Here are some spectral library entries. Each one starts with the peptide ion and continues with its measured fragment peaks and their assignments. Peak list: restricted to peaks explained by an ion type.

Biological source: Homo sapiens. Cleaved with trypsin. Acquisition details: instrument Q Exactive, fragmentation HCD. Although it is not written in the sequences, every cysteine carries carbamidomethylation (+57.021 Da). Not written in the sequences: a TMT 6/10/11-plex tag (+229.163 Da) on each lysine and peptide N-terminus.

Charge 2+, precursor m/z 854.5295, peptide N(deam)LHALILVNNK
110.07	36	imm. H
209.10	7	internal HA
230.17	93	tag ion
251.15	5	internal LH
322.19	10	internal LHA
345.20	100	b1
376.28	19	y1
435.27	8	internal LHAL
458.28	16	b2
490.32	11	y2
567.35	7	a3
595.34	15	b3
604.36	20	y3
638.38	5	a4
666.38	16	b4
703.43	12	y4
779.46	15	b5
816.51	15	y5
892.54	9	b6
929.60	7	y6
1005.63	6	b7
1042.68	6	y7
1113.72	4	y8
1363.86	6	y10
Estimated probability: 0.99